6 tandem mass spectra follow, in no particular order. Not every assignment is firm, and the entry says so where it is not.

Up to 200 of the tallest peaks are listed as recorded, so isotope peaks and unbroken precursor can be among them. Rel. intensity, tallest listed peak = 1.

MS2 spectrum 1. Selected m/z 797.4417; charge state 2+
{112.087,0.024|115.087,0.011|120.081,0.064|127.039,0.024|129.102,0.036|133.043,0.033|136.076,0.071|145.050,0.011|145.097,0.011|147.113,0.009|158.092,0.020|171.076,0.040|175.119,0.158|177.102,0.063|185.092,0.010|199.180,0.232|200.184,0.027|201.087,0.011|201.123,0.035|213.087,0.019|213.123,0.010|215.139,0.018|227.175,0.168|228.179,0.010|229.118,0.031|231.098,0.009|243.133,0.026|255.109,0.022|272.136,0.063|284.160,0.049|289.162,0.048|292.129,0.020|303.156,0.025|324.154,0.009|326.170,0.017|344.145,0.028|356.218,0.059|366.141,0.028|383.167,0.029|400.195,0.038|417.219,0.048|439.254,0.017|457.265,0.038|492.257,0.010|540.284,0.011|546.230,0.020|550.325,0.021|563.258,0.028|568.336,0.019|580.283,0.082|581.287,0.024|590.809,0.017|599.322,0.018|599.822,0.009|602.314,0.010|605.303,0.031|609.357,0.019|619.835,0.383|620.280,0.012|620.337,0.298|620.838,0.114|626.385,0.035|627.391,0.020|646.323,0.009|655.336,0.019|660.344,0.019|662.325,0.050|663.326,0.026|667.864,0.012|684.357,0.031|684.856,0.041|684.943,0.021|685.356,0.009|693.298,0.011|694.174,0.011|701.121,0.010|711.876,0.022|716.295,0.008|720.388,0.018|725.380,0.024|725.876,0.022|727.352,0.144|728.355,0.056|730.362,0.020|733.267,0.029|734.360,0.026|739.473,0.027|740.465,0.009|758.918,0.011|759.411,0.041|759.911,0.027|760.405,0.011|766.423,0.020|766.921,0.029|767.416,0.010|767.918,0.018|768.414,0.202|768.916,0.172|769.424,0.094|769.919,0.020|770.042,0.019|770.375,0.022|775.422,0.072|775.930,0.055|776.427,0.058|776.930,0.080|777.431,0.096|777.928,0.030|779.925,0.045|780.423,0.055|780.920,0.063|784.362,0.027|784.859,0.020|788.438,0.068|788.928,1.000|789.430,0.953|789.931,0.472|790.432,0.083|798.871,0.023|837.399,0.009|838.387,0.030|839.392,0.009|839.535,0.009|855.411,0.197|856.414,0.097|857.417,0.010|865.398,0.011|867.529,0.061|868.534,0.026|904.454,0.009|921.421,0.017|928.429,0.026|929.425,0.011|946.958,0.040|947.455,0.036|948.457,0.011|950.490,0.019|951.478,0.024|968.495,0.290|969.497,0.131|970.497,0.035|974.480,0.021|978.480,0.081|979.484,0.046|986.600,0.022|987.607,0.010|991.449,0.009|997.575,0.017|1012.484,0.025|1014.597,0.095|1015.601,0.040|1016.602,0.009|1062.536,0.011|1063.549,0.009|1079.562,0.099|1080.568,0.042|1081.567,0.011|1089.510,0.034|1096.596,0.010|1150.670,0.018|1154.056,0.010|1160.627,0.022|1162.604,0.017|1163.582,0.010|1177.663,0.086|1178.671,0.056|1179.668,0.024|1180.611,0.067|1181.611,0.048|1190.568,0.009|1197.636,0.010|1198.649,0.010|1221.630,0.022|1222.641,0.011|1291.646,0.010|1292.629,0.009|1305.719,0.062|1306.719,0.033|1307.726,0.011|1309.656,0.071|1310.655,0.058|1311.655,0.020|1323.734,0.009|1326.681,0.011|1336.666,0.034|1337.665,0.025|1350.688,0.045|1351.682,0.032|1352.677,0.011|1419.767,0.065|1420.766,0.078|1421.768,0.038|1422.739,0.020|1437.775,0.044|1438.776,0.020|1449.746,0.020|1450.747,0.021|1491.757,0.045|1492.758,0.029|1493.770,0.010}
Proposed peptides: {"LLETK(cam)LQFFQNR": 0.55, "other": 0.45}
Annotated peaks: 112.09 R-NH3 immonium, 120.08 F immonium, 158.09 y1-NH3, 175.12 y1, 199.18 a2, 200.18 a2 M+1, 213.09 ET-H2O internal, 215.14 LE-CO internal, 227.18 b2, 228.18 b2 M+1, 231.10 ET internal, 243.13 LE internal, 272.14 y2-NH3, 289.16 y2, 356.22 b3, 400.20 y3-NH3, 417.22 y3, 439.25 b4-H2O, 457.27 b4, 619.84 y9 2+, 620.34 y9 2+ M+1, 620.84 y9 2+ M+2, 684.36 y10 2+, 684.86 y10 2+ M+1, 685.36 y10 2+ M+2, 788.44 precursor-H2O 2+, 788.93 precursor-NH3 2+, 789.43 precursor-NH3 2+ M+1, 789.93 precursor-NH3 2+ M+2, 790.43 precursor-NH3 2+ M+3, 1160.63 b9-NH3, 1177.66 b9, 1178.67 b9 M+1, 1179.67 b9 M+2, 1221.63 y9-NH3, 1222.64 y9-NH3 M+1, 1305.72 b10, 1306.72 b10 M+1, 1307.73 b10 M+2, 1350.69 y10-NH3, 1351.68 y10-NH3 M+1, 1352.68 y10-NH3 M+2, 1419.77 b11, 1420.77 b11 M+1, 1421.77 b11 M+2

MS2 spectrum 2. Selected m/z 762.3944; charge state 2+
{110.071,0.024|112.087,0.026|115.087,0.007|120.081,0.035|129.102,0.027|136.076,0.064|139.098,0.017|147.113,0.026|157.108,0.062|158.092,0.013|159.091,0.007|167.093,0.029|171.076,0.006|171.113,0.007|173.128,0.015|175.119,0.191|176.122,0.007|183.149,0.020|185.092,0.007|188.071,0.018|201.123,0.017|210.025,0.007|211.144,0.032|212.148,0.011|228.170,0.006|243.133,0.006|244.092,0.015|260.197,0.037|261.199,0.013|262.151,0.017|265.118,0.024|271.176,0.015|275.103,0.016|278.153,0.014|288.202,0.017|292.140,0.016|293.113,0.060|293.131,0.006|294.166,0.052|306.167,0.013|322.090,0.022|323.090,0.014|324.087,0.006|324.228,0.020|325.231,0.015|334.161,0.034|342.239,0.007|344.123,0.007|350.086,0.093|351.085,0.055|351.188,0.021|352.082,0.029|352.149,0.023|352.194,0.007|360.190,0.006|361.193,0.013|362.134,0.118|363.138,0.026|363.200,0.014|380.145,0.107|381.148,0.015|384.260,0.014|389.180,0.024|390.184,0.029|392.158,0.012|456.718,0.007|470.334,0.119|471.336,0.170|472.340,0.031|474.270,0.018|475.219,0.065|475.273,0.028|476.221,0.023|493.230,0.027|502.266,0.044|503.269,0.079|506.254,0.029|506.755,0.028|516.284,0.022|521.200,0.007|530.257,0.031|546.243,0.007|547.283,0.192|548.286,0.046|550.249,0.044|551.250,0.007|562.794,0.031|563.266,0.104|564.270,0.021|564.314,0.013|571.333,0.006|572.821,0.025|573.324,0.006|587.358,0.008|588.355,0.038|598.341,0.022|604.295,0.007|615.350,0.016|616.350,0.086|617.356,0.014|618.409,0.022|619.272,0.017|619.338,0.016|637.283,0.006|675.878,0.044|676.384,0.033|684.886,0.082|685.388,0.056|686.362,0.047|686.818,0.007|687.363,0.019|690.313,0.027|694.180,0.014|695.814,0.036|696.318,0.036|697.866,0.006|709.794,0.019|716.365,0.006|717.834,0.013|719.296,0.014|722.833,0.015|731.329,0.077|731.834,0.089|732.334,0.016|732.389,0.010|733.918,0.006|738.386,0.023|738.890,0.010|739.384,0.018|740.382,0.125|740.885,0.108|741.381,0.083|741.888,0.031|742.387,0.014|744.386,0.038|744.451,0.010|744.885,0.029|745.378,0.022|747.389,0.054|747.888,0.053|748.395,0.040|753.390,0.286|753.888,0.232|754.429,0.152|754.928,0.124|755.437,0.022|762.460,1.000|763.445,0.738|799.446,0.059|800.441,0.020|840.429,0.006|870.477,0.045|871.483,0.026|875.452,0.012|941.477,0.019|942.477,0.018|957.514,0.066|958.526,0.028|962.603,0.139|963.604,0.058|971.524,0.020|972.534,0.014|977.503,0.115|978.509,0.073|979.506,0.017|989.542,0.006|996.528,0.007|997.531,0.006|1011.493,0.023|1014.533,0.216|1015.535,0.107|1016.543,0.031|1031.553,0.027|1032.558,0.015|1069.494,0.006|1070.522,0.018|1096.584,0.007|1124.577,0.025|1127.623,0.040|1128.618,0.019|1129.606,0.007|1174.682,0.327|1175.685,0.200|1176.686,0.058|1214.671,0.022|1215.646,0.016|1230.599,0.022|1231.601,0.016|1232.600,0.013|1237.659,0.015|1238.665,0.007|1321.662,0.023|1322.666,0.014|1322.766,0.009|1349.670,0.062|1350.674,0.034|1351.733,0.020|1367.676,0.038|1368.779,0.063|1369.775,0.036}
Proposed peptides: {"(fo)-TYSLGSALRPSTSR": 0.65, "T(fo)YSLGSALRPSTSR": 0.25}
Annotated peaks, taking the likeliest candidate: 112.09 R-NH3 immonium, 136.08 Y immonium, 157.11 y1-H2O, 158.09 y1-NH3, 171.11 LG internal, 173.13 SL-CO internal, 175.12 y1, 176.12 y1 M+1, 185.09 PS internal, 201.12 SL internal, 262.15 y2, 265.12 a2, 275.10 b2-H2O, 293.11 b2, 352.15 a3, 362.13 b3-H2O, 363.14 b3-H2O M+1, 363.20 y3, 380.15 b3, 381.15 b3 M+1, 475.22 b4-H2O, 476.22 b4-H2O M+1, 493.23 b4, 516.28 y10 2+, 530.26 y5-NH3, 547.28 y5, 548.29 y5 M+1, 550.25 b5, 551.25 b5 M+1, 564.31 y11-NH3 2+, 572.82 y11 2+, 573.32 y11 2+ M+1, 619.27 b6-H2O, 637.28 b6, 686.36 y6-NH3, 687.36 y6-NH3 M+1, 690.31 b7-H2O, 697.87 y13 2+, 753.39 precursor-H2O 2+, 753.89 precursor-H2O 2+ M+1, 799.45 y7-NH3, 870.48 y8-NH3, 871.48 y8-NH3 M+1, 957.51 y9-NH3, 958.53 y9-NH3 M+1, 977.50 b9, 978.51 b9 M+1, 979.51 b9 M+2, 1014.53 y10-NH3, 1015.54 y10-NH3 M+1, 1016.54 y10-NH3 M+2, 1031.55 y10, 1032.56 y10 M+1, 1127.62 y11-NH3, 1128.62 y11-NH3 M+1, 1349.67 b13, 1350.67 b13 M+1

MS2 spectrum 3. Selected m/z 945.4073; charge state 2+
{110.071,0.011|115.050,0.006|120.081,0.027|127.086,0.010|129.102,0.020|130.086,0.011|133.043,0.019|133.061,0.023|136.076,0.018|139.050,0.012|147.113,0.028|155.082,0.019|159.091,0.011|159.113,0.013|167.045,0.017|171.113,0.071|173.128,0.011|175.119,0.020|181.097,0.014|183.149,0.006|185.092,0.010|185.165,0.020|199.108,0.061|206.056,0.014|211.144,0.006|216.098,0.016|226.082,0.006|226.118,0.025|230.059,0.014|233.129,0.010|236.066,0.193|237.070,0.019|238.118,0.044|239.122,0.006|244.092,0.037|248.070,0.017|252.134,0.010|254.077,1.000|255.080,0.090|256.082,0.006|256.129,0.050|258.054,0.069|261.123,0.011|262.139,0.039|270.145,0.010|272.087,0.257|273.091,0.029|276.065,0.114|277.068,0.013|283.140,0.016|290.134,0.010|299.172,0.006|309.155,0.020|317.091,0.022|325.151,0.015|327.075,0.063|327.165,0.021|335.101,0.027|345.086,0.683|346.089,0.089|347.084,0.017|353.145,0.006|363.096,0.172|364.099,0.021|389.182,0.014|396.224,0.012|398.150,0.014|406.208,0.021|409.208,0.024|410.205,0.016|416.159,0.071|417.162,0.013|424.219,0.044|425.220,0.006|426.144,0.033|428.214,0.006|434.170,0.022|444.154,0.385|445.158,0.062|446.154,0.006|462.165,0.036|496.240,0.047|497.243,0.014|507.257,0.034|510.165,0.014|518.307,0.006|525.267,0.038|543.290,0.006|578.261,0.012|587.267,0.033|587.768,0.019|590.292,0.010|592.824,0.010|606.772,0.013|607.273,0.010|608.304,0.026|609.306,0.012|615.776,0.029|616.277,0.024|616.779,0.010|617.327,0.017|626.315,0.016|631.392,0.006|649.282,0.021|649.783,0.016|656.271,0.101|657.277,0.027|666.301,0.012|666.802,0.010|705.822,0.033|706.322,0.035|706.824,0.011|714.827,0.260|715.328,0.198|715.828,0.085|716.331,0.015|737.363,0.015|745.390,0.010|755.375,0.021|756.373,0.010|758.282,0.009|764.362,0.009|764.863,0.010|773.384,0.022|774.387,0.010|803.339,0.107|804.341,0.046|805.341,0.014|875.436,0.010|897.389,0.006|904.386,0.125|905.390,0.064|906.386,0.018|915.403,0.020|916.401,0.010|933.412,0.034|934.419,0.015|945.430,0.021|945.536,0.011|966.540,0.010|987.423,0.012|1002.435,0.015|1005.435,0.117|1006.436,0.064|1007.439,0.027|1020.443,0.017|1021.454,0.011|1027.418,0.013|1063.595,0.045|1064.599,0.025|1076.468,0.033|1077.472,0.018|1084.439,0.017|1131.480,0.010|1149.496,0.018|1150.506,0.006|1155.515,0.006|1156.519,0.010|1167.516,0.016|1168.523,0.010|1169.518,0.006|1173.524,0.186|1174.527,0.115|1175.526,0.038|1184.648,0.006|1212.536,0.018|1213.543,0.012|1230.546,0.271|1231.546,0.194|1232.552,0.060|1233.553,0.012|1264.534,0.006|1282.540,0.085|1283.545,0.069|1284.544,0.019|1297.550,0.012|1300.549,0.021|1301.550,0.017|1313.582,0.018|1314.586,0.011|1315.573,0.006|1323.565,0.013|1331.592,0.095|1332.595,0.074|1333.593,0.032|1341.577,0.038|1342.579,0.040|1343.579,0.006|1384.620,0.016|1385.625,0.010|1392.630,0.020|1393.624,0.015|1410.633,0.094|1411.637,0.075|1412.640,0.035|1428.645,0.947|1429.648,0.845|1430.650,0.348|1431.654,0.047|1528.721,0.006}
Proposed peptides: {"(fo)-SC(cam)SVPTGPATTFC(cam)SFDK": 0.70, "S(fo)C(cam)SVPTGPATTFC(cam)SFDK": 0.15, "other": 0.15}
Annotated peaks, taking the likeliest candidate: 120.08 F immonium, 127.09 GP-CO internal, 129.10 y1-H2O, 130.09 y1-NH3, 133.04 C(cam) immonium, 147.11 y1, 155.08 GP internal, 171.11 PT-CO internal, 181.10 PT-H2O internal, 199.11 PT internal, 226.12 GPA internal, 238.12 PTG-H2O internal, 239.12 PTG-H2O internal M+1, 248.07 a2, 252.13 PAT-H2O internal, 256.13 PTG internal, 258.05 b2-H2O, 262.14 y2, 270.15 PAT internal, 276.07 b2, 277.07 b2 M+1, 327.17 TGPA internal, 335.10 a3, 345.09 b3-H2O, 346.09 b3-H2O M+1, 363.10 b3, 364.10 b3 M+1, 409.21 y3, 424.22 PTGPA internal, 425.22 PTGPA internal M+1, 434.17 a4, 444.15 b4-H2O, 445.16 b4-H2O M+1, 462.17 b4, 496.24 y4, 497.24 y4 M+1, 510.17 C(cam)SFD internal, 525.27 PTGPAT internal, 578.26 y10-H2O 2+, 587.27 y10 2+, 587.77 y10 2+ M+1, 606.77 y11-H2O 2+, 607.27 y11-H2O 2+ M+1, 615.78 y11 2+, 616.28 y11 2+ M+1, 616.78 y11 2+ M+2, 656.27 y5, 657.28 y5 M+1, 666.30 y12 2+, 666.80 y12 2+ M+1, 705.82 y13-H2O 2+, 706.32 y13-H2O 2+ M+1, 706.82 y13-H2O 2+ M+2, 714.83 y13 2+, 715.33 y13 2+ M+1, 715.83 y13 2+ M+2, 716.33 y13 2+ M+3, 764.36 y14 2+, 764.86 y14 2+ M+1, 803.34 y6, 804.34 y6 M+1, 805.34 y6 M+2, 904.39 y7, 905.39 y7 M+1, 906.39 y7 M+2, 987.42 y8-H2O, 1005.44 y8, 1006.44 y8 M+1, 1007.44 y8 M+2, 1076.47 y9, 1077.47 y9 M+1, 1155.52 y10-H2O, 1173.52 y10, 1174.53 y10 M+1, 1175.53 y10 M+2, 1212.54 y11-H2O, 1213.54 y11-H2O M+1, 1230.55 y11, 1231.55 y11 M+1, 1232.55 y11 M+2, 1233.55 y11 M+3, 1313.58 y12-H2O, 1314.59 y12-H2O M+1, 1331.59 y12, 1332.60 y12 M+1, 1333.59 y12 M+2, 1410.63 y13-H2O, 1411.64 y13-H2O M+1, 1412.64 y13-H2O M+2, 1428.65 y13, 1429.65 y13 M+1, 1430.65 y13 M+2, 1431.65 y13 M+3

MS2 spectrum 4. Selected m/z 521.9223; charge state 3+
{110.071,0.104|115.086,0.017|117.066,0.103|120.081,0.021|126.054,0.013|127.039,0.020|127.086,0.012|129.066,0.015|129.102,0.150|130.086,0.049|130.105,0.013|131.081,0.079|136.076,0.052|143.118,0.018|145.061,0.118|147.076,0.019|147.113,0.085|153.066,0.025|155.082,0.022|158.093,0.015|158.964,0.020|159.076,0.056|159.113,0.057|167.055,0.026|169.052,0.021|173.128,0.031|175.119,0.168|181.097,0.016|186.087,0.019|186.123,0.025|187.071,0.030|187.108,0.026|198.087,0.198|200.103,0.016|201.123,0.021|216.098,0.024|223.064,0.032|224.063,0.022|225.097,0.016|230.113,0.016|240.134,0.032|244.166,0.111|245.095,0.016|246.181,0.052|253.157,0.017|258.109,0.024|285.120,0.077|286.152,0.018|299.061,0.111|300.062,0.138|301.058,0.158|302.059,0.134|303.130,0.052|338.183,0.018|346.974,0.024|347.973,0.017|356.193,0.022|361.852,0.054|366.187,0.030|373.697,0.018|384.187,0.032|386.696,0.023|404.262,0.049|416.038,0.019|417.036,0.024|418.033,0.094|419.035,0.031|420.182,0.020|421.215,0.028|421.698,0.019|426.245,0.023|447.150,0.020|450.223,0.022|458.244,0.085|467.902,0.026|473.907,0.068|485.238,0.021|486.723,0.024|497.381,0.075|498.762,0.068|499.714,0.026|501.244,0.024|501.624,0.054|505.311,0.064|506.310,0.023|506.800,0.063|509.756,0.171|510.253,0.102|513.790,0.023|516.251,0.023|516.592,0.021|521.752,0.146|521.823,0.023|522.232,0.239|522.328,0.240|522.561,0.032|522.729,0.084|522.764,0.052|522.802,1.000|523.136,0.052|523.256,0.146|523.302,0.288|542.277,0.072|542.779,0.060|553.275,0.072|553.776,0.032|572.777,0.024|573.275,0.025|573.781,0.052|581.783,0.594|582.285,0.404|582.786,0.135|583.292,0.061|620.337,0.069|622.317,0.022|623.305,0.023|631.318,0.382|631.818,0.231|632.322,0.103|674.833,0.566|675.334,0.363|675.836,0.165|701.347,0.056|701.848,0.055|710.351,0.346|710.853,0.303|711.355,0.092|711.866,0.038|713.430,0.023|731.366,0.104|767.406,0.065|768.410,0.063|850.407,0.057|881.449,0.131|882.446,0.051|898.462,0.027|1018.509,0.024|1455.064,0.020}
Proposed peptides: {"GSASVGSHNFDTTKR": 0.99}
Calculated monoisotopic mass: 1562.7437 Da | Matched intensity: 53%
Annotated peaks: 110.07 H immonium, 117.07 a2, 120.08 F immonium, 131.08 SA-CO internal, 145.06 b2, 158.09 y1-NH3, 159.08 SA internal, 159.11 SV-CO internal, 175.12 y1, 187.11 SV internal, 198.09 b3-H2O, 216.10 b3, 225.10 SH internal, 253.16 y4 2+, 285.12 b4-H2O, 303.13 b4, 384.19 b5-H2O, 404.26 y3, 450.22 y12 3+, 473.91 y13 3+, 501.24 y8-NH3 2+, 505.31 y4, 506.31 y4 M+1, 509.76 y8 2+, 510.25 y8 2+ M+1, 516.25 precursor-NH3 3+, 553.28 y9 2+, 553.78 y9 2+ M+1, 572.78 y10-H2O 2+, 573.28 y10-NH3 2+, 581.78 y10 2+, 582.29 y10 2+ M+1, 582.79 y10 2+ M+2, 583.29 y10 2+ M+3, 620.34 y5, 622.32 y11-H2O 2+, 631.32 y11 2+, 631.82 y11 2+ M+1, 632.32 y11 2+ M+2, 674.83 y12 2+, 675.33 y12 2+ M+1, 675.84 y12 2+ M+2, 701.35 y13-H2O 2+, 701.85 y13-H2O 2+ M+1, 710.35 y13 2+, 710.85 y13 2+ M+1, 711.36 y13 2+ M+2, 767.41 y6, 768.41 y6 M+1, 881.45 y7, 882.45 y7 M+1, 1018.51 y8

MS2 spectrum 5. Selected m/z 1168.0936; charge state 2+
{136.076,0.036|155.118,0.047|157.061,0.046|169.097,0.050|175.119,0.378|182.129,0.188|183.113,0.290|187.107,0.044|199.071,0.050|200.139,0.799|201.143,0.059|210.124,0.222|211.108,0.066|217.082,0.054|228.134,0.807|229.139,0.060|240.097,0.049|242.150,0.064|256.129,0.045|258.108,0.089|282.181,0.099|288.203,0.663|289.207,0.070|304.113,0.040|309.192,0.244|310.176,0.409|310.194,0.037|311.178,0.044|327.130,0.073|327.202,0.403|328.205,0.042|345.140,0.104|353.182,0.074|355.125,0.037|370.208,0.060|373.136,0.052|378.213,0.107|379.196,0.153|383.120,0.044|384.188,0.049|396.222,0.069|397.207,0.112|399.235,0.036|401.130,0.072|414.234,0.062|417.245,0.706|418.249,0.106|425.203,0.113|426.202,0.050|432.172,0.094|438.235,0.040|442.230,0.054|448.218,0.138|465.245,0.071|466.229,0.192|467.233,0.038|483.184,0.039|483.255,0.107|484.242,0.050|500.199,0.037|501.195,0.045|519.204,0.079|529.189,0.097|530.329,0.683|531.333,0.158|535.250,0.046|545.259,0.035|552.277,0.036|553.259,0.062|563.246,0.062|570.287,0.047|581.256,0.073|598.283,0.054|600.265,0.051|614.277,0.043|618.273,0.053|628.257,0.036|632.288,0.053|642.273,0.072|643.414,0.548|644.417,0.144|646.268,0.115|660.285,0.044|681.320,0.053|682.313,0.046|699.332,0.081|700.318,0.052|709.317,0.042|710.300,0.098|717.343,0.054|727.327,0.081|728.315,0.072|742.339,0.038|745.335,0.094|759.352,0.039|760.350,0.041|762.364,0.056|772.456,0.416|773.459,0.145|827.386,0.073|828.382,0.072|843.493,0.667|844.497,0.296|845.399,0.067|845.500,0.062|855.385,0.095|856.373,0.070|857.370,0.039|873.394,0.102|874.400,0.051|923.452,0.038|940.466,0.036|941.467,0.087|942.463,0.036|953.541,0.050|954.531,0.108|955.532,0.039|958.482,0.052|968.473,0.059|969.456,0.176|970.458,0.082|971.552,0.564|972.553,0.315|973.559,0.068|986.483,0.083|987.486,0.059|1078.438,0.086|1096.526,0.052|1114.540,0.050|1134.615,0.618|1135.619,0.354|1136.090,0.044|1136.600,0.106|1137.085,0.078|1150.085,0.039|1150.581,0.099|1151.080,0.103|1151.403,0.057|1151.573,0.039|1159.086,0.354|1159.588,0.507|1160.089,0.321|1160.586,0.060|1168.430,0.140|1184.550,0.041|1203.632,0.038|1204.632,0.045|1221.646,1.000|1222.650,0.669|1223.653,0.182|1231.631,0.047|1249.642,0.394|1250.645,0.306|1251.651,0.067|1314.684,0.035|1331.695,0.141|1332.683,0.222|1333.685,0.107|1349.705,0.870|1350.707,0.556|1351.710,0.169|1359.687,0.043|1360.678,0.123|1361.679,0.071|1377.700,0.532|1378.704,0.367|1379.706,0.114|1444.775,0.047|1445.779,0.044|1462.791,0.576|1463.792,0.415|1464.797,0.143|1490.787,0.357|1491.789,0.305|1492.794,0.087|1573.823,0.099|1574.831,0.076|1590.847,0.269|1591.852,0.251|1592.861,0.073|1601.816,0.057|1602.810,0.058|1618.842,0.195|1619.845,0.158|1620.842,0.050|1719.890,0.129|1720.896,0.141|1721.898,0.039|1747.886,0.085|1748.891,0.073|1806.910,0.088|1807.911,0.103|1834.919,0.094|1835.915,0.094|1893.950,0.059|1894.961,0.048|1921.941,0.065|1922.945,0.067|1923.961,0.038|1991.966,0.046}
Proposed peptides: {"QVVSSS(fo)EQLQSYQAEIIELR": 0.90}
Calculated monoisotopic mass: 2334.1703 Da | Matched intensity: 70%
Annotated peaks: 136.08 Y immonium, 169.10 VS-H2O internal, 175.12 y1, 187.11 VS internal, 200.14 a2, 201.14 a2 M+1, 210.12 b2-H2O, 211.11 b2-NH3, 228.13 b2, 229.14 b2 M+1, 240.10 EQ-H2O internal, 242.15 QL internal, 258.11 EQ internal, 288.20 y2, 289.21 y2 M+1, 309.19 b3-H2O, 310.18 b3-NH3, 310.19 b3-H2O M+1, 311.18 b3-NH3 M+1, 327.20 b3, 328.21 b3 M+1, 355.13 S(fo)EQ-H2O internal, 370.21 QLQ internal, 373.14 S(fo)EQ internal, 396.22 b4-H2O, 397.21 b4-NH3, 399.24 y3-H2O, 414.23 b4, 417.25 y3, 418.25 y3 M+1, 442.23 QAEI internal, 483.26 b5-H2O, 484.24 b5-NH3, 530.33 y4, 531.33 y4 M+1, 598.28 b6-H2O, 643.41 y5, 644.42 y5 M+1, 717.34 a7, 727.33 b7-H2O, 728.32 b7-NH3, 745.34 b7, 772.46 y6, 773.46 y6 M+1, 843.49 y7, 844.50 y7 M+1, 845.40 a8, 845.50 y7 M+2, 855.39 b8-H2O, 856.37 b8-NH3, 857.37 b8-NH3 M+1, 873.39 b8, 874.40 b8 M+1, 953.54 y8-H2O, 954.53 y8-NH3, 955.53 y8-NH3 M+1, 958.48 a9, 968.47 b9-H2O, 969.46 b9-NH3, 970.46 b9-NH3 M+1, 971.55 y8, 972.55 y8 M+1, 973.56 y8 M+2, 986.48 b9, 987.49 b9 M+1, 1096.53 b10-H2O, 1114.54 b10, 1134.62 y9, 1135.62 y9 M+1, 1159.09 precursor-H2O 2+, 1159.59 precursor-H2O 2+ M+1, 1160.09 precursor-H2O 2+ M+2, 1160.59 precursor-H2O 2+ M+3, 1184.55 b11-NH3, 1203.63 y10-H2O, 1204.63 y10-H2O M+1, 1221.65 y10, 1222.65 y10 M+1, 1223.65 y10 M+2, 1331.70 y11-H2O, 1332.68 y11-NH3, 1333.69 y11-NH3 M+1, 1349.71 y11, 1350.71 y11 M+1, 1351.71 y11 M+2, 1444.78 y12-H2O, 1445.78 y12-H2O M+1, 1462.79 y12, 1463.79 y12 M+1, 1464.80 y12 M+2, 1573.82 y13-NH3, 1574.83 y13-NH3 M+1, 1590.85 y13, 1591.85 y13 M+1, 1592.86 y13 M+2, 1719.89 y14, 1720.90 y14 M+1, 1721.90 y14 M+2, 1834.92 y15, 1835.92 y15 M+1, 1921.94 y16, 1922.95 y16 M+1, 1923.96 y16 M+2, 1991.97 y17-NH3

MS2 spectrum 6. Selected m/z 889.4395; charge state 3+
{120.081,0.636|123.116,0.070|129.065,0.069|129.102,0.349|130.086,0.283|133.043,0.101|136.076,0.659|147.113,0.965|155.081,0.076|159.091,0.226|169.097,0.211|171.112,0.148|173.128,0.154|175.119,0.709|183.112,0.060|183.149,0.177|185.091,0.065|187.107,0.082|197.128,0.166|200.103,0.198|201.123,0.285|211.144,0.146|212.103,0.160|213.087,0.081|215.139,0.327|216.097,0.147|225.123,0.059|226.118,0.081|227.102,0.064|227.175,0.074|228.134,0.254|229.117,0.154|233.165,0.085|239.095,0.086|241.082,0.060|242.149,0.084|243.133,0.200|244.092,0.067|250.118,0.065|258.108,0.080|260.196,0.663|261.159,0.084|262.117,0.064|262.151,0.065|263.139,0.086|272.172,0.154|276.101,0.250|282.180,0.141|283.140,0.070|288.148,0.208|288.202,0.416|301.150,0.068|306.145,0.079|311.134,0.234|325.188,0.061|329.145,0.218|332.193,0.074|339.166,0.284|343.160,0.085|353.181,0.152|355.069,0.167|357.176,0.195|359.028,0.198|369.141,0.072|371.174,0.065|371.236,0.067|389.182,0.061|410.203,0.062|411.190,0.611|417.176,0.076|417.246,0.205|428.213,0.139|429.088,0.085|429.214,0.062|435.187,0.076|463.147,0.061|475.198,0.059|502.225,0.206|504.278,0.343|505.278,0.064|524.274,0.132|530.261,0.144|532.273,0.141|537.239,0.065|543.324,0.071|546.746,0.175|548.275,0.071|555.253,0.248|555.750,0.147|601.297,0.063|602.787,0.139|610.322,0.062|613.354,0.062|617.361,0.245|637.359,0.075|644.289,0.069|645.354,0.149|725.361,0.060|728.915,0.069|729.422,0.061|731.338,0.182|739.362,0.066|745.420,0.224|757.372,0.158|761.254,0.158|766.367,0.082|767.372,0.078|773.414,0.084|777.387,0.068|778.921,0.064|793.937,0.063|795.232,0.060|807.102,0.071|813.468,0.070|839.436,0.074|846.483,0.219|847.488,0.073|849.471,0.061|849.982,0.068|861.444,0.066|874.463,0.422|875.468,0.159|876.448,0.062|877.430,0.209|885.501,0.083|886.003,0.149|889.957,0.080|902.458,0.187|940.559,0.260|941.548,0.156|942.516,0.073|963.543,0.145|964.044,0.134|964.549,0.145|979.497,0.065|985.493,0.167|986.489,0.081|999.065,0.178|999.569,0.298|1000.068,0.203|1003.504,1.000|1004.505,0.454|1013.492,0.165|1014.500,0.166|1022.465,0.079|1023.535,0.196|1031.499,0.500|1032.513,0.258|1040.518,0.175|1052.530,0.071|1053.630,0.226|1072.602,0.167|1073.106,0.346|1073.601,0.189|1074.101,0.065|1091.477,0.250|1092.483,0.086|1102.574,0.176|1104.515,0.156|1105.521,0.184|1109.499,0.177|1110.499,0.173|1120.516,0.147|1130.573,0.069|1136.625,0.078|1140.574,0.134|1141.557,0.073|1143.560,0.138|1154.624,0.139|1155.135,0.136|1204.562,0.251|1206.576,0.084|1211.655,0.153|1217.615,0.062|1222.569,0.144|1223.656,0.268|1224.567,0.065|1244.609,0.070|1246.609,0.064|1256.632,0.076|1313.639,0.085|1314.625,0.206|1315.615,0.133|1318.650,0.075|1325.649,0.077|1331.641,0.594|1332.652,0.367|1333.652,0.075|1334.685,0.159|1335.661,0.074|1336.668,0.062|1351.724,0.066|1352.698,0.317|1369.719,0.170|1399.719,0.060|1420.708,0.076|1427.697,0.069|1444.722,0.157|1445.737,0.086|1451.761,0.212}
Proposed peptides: no peptide assigned

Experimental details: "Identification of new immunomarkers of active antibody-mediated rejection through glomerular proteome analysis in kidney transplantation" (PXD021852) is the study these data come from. Material from Homo sapiens was analysed. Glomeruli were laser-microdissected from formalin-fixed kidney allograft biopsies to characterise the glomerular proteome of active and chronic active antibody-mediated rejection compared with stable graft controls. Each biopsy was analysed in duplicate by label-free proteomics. The protease used was trypsin. Mass spectrometer used: Orbitrap Fusion Lumos.